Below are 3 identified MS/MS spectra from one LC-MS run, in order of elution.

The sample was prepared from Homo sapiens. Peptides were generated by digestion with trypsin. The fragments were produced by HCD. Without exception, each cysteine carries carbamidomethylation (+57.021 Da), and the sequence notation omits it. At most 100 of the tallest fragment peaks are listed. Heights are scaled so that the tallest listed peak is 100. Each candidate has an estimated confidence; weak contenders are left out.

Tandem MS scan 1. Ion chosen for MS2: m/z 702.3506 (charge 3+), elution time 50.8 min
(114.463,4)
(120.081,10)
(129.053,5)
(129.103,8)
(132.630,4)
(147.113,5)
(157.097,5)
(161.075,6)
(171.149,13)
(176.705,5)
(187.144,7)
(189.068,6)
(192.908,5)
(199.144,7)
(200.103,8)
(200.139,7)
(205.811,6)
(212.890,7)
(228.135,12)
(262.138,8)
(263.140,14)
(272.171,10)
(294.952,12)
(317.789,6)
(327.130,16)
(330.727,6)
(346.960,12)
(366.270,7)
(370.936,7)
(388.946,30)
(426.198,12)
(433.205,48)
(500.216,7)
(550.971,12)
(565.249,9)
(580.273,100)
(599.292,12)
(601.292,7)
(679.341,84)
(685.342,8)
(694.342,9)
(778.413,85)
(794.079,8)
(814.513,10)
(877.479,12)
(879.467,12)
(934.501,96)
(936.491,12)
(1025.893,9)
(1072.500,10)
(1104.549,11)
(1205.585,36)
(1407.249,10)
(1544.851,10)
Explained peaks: [(147.11, "y1"), (262.14, "y2"), (433.21, "y4"), (580.27, "y5"), (679.34, "y6"), (778.41, "y7"), (877.48, "y8"), (934.50, "y9"), (189.07, "b2"), (129.10, "y1-H2O"), (599.29, "b6-NH3"), (161.08, "a2"), (157.10, "internal-VG"), (171.15, "internal-VV-CO"), (199.14, "internal-VV"), (200.14, "internal-LN-CO"), (228.14, "internal-LN"), (327.13, "internal-PDN"), (426.20, "internal-PDNV"), (120.08, "imm F")]
First choice: GMSLNLEPDNVGVVVFGNDK as its M+1 isotope (prob. 90%)
Modifications: none | Calculated mass: 2103.0307 Da | Organism: Homo sapiens | Order not fixed by the main ion series: G1-M2, S3-V11, G17-N18

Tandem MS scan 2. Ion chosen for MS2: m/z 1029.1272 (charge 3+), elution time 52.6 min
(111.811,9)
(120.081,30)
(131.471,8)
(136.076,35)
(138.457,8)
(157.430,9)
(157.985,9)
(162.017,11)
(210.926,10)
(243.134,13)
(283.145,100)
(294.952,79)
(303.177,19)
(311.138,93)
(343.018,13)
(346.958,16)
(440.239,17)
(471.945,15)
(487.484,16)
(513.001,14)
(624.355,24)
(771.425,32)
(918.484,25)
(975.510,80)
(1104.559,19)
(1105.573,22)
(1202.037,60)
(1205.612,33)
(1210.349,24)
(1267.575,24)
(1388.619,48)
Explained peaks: [(303.18, "y2"), (440.24, "y3"), (624.36, "y5"), (771.43, "y6"), (918.48, "y7"), (975.51, "y8"), (1104.56, "y9"), (1205.61, "y10"), (311.14, "b2"), (283.15, "a2"), (243.13, "internal-LE"), (120.08, "imm F"), (136.08, "imm Y")]
First choice: YFLEMSDTKDMNEFETEGFFALHQR (prob. 90%)
Modifications: none | Calculated mass: 3084.3634 Da | Organism: Homo sapiens | Order not fixed by the main ion series: Y1-F2, L3-E15, A21-L22, Q24-R25

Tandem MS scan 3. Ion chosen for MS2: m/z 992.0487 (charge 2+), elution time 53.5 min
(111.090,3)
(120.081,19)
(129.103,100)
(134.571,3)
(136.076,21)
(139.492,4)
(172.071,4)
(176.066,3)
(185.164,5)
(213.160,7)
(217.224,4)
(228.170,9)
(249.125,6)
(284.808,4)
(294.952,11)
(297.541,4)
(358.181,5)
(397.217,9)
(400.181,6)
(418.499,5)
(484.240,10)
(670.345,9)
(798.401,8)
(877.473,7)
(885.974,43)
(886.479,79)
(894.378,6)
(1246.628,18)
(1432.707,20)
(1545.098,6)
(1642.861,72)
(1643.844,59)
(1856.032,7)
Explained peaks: [(484.24, "y4"), (670.35, "y6"), (798.40, "y7"), (1246.63, "y11"), (1432.71, "y12"), (1642.86, "y14"), (885.97, "y15++"), (213.16, "b2"), (129.10, "y1-H2O"), (877.47, "y15-NH3++"), (185.16, "a2"), (228.17, "internal-VK"), (120.08, "imm F"), (136.08, "imm Y"), (886.48, "y15++ M+1")]
First choice: IVKPLWTSFIQSVSYSK (prob. 90%)
Modifications: none | Calculated mass: 1982.0877 Da | Organism: Homo sapiens | Order not fixed by the main ion series: I1-V2, P4-L5, T7-I10, S12-V13, S14-K17